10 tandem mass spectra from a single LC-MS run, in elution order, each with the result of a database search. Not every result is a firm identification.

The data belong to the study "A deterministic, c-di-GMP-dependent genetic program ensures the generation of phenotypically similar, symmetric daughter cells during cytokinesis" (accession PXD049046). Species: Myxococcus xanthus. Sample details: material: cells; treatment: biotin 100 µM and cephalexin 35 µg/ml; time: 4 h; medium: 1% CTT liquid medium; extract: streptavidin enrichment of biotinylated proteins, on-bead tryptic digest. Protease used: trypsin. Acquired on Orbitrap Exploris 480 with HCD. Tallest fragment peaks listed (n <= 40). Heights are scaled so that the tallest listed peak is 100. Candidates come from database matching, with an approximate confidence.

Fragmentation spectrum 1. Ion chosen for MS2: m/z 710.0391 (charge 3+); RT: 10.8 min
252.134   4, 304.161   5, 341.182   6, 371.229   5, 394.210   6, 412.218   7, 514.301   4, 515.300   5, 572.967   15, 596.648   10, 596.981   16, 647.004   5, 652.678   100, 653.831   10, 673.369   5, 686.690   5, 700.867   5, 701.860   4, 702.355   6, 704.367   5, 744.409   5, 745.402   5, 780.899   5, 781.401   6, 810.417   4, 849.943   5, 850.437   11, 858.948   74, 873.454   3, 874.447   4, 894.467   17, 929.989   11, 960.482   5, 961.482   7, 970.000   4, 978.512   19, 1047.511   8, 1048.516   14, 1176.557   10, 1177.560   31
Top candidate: ATPAAPAQPAGPRPNAAREER (confidence 0.90)
Calculated mass: 2127.0933 Da | Order not shown by the fragments: A1-T2, A7-E19, E20-R21
Interpreted peaks:
652.678	y19+++
858.948	y16++
978.512	y19++
894.467	y17++
929.989	y18++
850.437	y16-NH3++
653.831	y12-NH3++
412.218	b5
702.355	y13-NH3++
341.182	b4
394.210	b5-H2O
304.161	y2
704.367	p-NH3+++
849.943	y16-H2O++
252.134	b3-H2O
970.000	y19-NH3++
810.417	y15++

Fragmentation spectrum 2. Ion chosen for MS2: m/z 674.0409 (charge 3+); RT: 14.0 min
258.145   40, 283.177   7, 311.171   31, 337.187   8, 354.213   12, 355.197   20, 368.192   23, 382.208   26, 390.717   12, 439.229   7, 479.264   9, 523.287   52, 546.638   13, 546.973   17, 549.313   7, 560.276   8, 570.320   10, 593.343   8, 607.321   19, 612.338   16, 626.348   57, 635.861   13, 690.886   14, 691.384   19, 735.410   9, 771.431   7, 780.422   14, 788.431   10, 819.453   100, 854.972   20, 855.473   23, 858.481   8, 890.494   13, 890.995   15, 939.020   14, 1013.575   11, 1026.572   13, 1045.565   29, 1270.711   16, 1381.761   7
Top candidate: no confident match

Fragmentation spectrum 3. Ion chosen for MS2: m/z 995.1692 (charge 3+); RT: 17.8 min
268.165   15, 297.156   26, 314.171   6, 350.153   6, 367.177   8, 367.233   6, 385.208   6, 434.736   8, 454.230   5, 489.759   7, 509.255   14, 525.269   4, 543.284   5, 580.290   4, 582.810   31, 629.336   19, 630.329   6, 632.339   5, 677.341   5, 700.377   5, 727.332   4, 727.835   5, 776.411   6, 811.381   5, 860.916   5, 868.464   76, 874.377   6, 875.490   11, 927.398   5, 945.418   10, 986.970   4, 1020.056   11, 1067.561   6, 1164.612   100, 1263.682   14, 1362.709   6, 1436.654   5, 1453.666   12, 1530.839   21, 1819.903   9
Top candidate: none found

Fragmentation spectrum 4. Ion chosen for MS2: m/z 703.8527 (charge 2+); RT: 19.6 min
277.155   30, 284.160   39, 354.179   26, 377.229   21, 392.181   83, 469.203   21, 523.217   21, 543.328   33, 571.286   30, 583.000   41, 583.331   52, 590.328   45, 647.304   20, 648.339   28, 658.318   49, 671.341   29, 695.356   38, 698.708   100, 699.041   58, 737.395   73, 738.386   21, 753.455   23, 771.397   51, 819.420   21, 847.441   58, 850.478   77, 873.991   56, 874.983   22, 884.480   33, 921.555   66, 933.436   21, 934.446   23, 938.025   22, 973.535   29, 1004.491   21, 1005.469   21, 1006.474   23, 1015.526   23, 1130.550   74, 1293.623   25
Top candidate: IYDMILSHGKTE (confidence 0.99)
Calculated mass: 1405.6912 Da | Order not shown by the fragments: H8-E12
Interpreted peaks:
392.181	b3
1130.550	y10
771.397	y7
658.318	y6
884.480	y8
571.286	y5
277.155	b2
1293.623	y11
1015.526	y9
523.217	b4
647.304	y11++

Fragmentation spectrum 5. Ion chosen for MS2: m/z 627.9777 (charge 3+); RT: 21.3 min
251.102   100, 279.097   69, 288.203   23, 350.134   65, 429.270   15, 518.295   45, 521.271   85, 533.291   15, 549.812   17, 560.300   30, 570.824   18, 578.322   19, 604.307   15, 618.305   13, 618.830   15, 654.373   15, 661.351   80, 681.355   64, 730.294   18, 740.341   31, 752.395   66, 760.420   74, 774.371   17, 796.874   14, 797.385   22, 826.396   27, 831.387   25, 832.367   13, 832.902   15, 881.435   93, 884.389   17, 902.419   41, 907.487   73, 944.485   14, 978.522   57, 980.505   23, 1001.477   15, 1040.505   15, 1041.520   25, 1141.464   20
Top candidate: SKTIN[+0.9840]GNDAVEAYTELR (confidence 0.65) or SKTINGN[+0.9840]DAVEAYTELR (confidence 0.15)
Localization is not certain.
Interpreted peaks (best match):
881.435	y7
752.395	y6
681.355	y5
518.295	y4
902.419	b9
831.387	b8
980.505	y8
288.203	y2
774.371	y14-H2O++
1001.477	b10

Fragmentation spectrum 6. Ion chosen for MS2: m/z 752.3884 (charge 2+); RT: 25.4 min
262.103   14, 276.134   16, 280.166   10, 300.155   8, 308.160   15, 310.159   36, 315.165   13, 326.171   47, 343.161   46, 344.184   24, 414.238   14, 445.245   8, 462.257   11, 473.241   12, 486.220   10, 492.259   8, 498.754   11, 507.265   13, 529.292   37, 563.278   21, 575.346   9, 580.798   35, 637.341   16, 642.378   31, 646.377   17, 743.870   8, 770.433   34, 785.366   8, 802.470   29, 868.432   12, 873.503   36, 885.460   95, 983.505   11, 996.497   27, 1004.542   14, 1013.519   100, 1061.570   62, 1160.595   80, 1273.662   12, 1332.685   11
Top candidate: ETLFQDQLK[+226.0776]R (confidence 0.90)
Calculated mass: 1502.7551 Da | Order not shown by the fragments: E1-T2, K9-R10
Interpreted peaks:
1013.519	y6
885.460	y5
1160.595	y7
326.171	b3-H2O
529.292	y2
580.798	y7++
770.433	y4
642.378	y3
996.497	y6-NH3
344.184	b3
637.341	y8++
276.134	int. FQ
507.265	y6++
473.241	b4-H2O
1273.662	y8
868.432	y5-NH3
498.754	y6-NH3++
743.870	p-NH3++

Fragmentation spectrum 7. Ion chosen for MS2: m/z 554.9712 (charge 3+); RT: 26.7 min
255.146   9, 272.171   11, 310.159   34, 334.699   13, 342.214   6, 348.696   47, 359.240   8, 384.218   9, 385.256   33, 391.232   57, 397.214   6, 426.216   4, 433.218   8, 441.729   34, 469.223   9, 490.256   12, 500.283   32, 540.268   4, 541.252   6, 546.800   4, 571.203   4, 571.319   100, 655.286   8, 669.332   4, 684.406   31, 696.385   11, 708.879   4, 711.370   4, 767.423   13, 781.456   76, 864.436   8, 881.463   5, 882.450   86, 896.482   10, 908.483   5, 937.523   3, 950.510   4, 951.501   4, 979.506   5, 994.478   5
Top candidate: KVNK[+226.0776]ADPLADLPR (confidence 0.85)
Calculated mass: 1661.8923 Da | Order not shown by the fragments: K1-N3, P12-R13
Interpreted peaks:
571.319	y5
882.450	b6
781.456	y7
391.232	y7++
348.696	b4++
441.729	b6++
385.256	y3
500.283	y4
684.406	y6
767.423	b5
490.256	b7++
272.171	y2
696.385	b4
896.482	y8
469.223	int. NK[+226.0776]
384.218	b5++
255.146	y2-NH3
655.286	int. NK[+226.0776]AD
864.436	b6-H2O
433.218	b6-NH3++
342.214	b3
979.506	b7
546.800	b8++
426.216	int. K[+226.0776]A

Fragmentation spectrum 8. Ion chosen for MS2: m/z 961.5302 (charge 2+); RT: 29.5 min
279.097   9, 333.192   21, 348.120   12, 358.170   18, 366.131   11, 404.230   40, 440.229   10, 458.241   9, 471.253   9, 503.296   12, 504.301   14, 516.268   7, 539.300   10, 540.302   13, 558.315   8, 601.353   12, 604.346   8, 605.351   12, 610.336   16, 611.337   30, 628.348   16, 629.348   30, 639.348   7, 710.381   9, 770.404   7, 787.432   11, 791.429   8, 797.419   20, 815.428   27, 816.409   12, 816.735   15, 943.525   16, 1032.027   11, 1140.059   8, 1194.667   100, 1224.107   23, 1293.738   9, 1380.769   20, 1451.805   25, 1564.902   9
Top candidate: TQQIASVPVGK[+226.0776]ELLGR (confidence 0.35)
Interpreted peaks:
1194.667	y9
1451.805	y12
1380.769	y11
358.170	b3
540.302	y8-H2O++
1293.738	y10
471.253	b4
1564.902	y13
710.381	b7-H2O

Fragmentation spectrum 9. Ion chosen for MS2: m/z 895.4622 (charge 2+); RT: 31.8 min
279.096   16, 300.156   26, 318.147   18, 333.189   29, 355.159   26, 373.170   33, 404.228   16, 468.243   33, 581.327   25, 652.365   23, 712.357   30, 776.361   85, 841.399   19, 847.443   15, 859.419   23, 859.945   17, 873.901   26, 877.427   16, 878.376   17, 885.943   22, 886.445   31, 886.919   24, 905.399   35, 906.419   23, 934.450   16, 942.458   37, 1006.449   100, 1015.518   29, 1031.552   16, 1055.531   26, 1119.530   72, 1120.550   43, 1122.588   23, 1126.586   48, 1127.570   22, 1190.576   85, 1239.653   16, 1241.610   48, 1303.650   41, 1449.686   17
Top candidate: SVGELLALTEPEDLM[+15.9949]R selected as M+1 (confidence 0.95)
Calculated mass: 1787.8975 Da | Order not shown by the fragments: S1-E4, P11-E12, D13-R16
Interpreted peaks:
1006.449	y8
776.361	y6
1190.576	y10
1119.530	y9
1303.650	y11
905.399	y7
373.170	b4
468.243	b5-H2O
886.445	p-NH3++
712.357	y6-CH4SO
1055.531	y9-CH4SO
300.156	int. GEL
355.159	b4-H2O
581.327	b6-H2O
652.365	b7-H2O
885.943	p-H2O++
841.399	y7-CH4SO
1239.653	b12

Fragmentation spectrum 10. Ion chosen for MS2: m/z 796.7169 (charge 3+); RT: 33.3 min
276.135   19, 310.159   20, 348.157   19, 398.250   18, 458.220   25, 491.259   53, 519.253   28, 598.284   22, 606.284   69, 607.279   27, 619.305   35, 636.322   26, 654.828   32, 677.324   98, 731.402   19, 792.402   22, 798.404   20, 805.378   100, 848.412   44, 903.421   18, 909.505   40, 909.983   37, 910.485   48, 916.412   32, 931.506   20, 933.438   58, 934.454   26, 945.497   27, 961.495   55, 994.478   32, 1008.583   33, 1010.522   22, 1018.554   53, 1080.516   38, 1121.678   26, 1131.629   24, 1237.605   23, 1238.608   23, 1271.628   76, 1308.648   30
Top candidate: DK[+226.0776]HQIIFEAFQQADGSTAR (confidence 0.85)
Calculated mass: 2387.1328 Da | Order not shown by the fragments: D1-I5, F7-E8, G15-R19
Interpreted peaks:
805.378	y8
677.324	y7
606.284	y6
933.438	y9
961.495	b6
491.259	y5
848.412	b5
1080.516	y10
619.305	b8++
654.828	b9++
916.412	y9-NH3
1308.648	b9
458.220	y9-H2O++
1238.608	b8 iso1
1237.605	b8
792.402	b11++
276.135	int. FQ
348.157	int. FEA